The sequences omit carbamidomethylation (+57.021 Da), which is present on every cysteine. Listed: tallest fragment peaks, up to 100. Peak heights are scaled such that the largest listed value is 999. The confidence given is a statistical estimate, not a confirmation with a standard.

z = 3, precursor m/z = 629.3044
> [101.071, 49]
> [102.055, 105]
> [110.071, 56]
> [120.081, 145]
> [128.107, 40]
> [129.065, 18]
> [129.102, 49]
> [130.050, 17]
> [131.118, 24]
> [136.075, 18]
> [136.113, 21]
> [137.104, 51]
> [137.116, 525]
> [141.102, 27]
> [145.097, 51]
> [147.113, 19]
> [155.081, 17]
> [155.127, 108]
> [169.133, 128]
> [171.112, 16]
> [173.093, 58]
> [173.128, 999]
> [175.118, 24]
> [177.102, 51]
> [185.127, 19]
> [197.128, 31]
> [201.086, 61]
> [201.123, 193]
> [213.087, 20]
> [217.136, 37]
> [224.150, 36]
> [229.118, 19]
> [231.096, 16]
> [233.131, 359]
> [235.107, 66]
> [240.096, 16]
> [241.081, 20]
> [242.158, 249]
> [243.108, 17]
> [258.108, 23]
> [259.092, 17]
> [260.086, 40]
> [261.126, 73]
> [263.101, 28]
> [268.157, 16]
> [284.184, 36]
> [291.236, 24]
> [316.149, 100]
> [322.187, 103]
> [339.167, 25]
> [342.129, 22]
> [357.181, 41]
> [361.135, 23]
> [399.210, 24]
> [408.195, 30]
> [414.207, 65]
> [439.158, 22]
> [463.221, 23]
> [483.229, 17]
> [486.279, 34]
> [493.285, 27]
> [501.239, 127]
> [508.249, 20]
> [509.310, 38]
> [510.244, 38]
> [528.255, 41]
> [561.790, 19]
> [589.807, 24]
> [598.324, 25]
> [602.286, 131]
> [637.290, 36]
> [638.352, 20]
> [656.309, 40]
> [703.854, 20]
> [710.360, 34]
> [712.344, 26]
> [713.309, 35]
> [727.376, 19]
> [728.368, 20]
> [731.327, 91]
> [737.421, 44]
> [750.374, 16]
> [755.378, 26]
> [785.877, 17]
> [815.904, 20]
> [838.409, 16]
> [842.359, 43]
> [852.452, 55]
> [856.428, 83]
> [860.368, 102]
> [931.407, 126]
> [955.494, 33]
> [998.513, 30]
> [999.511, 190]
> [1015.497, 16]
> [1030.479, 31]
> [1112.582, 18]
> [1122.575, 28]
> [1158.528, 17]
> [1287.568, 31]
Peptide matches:
#1 SLDFK(+8.01)EQVAEETSGDSK(+8.01) [near certain]
Mods: a heavy SILAC label on K5 and a heavy SILAC label on K17; Elemental formula: C66[13C]12H124N16[15N]4O33; Calculated mass: 1884.8924 Da; Error: -0.5 ppm; Bonds covered: 15 of 16; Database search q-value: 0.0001; Protein's organism: Homo sapiens; Order taken from the database: S1-L2
What each peak is: {"immonium Q": 101.071, "immonium E": 102.055, "immonium F": 120.081, "y1-18": 137.116, "y1": 155.127, "internal VA": 171.112, "internal AE-28": 173.093, "a2": 173.128, "internal AE": 201.086, "b2": 201.123, "internal ET-18": 213.087, "y2-18": 224.150, "internal LD": 229.118, "internal ET": 231.096, "internal DF-28": 235.107, "internal EQ-18": 240.096, "internal EE-18": 241.081, "y2": 242.158, "internal EQ": 258.108, "internal EE": 259.092, "internal SGD": 260.086, "internal DF": 263.101, "internal FK(+8.01)": 284.184, "b3": 316.149, "y3": 357.181, "internal TSGD": 361.135, "internal DFK(+8.01)": 399.210, "y4": 414.207, "b4": 463.221, "y5-18": 483.229, "internal K(+8.01)EQV": 493.285, "y5": 501.239, "internal DFK(+8.01)E": 528.255, "y6": 602.286, "b6-18": 710.360, "y13(2+)": 712.344, "y7-18": 713.309, "b6": 728.368, "y7": 731.327, "y14(2+)": 785.877, "b7-18": 838.409, "y8-18": 842.359, "b7": 856.428, "y8": 860.368, "y9": 931.407, "b8": 955.494, "y10": 1030.479, "y11": 1158.528, "y12": 1287.568}

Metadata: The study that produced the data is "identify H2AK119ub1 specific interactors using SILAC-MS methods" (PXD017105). Organism(s): Homo sapiens. Protease: trypsin. MS/MS on Q Exactive, fragmentation by HCD.